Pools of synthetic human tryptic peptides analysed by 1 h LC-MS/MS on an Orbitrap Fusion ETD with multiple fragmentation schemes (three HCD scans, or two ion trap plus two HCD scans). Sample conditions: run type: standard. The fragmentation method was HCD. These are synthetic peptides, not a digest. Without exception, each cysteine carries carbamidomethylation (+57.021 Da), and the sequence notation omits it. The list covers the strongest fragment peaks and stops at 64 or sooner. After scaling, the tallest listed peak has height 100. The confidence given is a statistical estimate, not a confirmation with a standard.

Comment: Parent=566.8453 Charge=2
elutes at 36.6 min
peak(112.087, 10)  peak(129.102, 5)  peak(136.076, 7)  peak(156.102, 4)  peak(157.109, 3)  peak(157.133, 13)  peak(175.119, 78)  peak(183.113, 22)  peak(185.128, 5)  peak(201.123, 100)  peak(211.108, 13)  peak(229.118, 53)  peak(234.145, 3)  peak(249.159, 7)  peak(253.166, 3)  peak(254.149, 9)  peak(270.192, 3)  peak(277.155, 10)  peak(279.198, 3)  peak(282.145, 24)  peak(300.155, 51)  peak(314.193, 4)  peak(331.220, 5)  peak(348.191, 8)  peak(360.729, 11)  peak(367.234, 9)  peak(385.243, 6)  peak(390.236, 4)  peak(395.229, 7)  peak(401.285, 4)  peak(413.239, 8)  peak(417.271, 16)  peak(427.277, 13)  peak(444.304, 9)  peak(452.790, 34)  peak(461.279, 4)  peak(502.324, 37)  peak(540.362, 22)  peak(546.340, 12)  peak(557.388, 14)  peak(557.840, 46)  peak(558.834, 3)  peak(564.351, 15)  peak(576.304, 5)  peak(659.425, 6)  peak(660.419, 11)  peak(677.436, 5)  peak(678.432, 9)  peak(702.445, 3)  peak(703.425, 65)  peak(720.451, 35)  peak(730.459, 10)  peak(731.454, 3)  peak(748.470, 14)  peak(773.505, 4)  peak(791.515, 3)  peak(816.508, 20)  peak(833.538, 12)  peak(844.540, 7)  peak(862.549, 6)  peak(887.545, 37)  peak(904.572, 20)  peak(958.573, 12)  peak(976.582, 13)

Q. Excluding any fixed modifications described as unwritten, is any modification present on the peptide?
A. None.

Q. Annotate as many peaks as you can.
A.
m/z 112.087: imm. R-NH3
m/z 136.076: imm. Y
m/z 157.109: y1-H2O
m/z 157.133: internal-AI-CO
m/z 175.119: y1
m/z 185.128: internal-AI
m/z 201.123: a2
m/z 211.108: b2-H2O
m/z 229.118: b2
m/z 249.159: internal-IY-CO
m/z 270.192: internal-LR
m/z 277.155: internal-IY
m/z 279.198: y4^2+
m/z 282.145: b3-H2O
m/z 300.155: b3
m/z 314.193: y2-NH3
m/z 331.220: y2
m/z 348.191: internal-AIY
m/z 360.729: y5^2+
m/z 385.243: a4
m/z 390.236: internal-IYI
m/z 395.229: b4-H2O
m/z 413.239: b4
m/z 417.271: y6^2+
m/z 427.277: y3-NH3
m/z 444.304: y3
m/z 452.790: y7^2+
m/z 461.279: internal-AIYI
m/z 502.324: y8^2+
m/z 540.362: y4-NH3
m/z 546.340: internal-YILR
m/z 557.388: y4
m/z 557.840: precursor-H2O^2+
m/z 576.304: b5
m/z 703.425: y5-NH3
m/z 720.451: y5
m/z 816.508: y6-NH3
m/z 833.538: y6
m/z 887.545: y7-NH3
m/z 904.572: y7
m/z 958.573: b8

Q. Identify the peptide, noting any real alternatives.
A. EVAIYILRR [very high, 99%]

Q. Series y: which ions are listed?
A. y1, y2, y3, y4, y5, y6, y7 and y8.

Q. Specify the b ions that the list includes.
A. b2, b3, b4, b5 and b8.